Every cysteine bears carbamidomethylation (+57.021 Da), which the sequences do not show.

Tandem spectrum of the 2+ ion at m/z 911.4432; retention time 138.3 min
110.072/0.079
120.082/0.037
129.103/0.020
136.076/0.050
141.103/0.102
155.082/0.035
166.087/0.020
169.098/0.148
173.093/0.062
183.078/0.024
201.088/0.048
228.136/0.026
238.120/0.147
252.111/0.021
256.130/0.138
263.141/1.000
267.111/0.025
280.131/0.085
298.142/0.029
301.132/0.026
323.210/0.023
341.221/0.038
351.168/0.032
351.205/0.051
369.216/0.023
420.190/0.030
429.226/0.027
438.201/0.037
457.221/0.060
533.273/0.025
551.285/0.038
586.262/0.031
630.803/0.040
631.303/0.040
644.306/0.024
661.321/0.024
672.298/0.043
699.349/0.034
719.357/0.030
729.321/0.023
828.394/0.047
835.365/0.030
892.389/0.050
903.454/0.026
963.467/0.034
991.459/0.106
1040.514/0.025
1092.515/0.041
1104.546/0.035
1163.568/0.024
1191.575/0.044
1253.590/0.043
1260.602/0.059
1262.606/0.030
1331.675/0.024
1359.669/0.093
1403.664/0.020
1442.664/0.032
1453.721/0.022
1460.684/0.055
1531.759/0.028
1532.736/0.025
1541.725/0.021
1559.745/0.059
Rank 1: EAPASIYELEHYGVPF
Chance of being right: 0.99
Mods: none; Theoretical neutral mass: 1820.8621 Da; Bonds covered: 9 of 15; Organism: Candida albicans
Fragment matches: Imm-H 110.072, Imm-F 120.082, Imm-Y 136.076, AP-28 internal 141.103, y1 166.087, AP internal 169.098, a2 173.093, b2-18 183.078, b2 201.088, PAS-18 internal 238.120, PAS internal 256.130, y2 263.141, EH internal 267.111, b3-18 280.131, b3 298.142, HY internal 301.132, b4-18 351.168, PASI internal 369.216, b5-18 438.201, HYGV internal 457.221, b6-18 551.285, PASIYE internal 661.321, y6 719.357, y10 1253.590, b12 1403.664, b13-18 1442.664, y12 1453.721, b13 1460.684, a14 1531.759, b14-18 1541.725, b14 1559.745

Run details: Species of origin: Candida albicans. The sample: material: isolated mitochondria; extract: FASP trypsin digest. Proteins were cut into peptides with trypsin. The measurements used LTQ Orbitrap Elite as the mass spectrometer and HCD for fragmentation.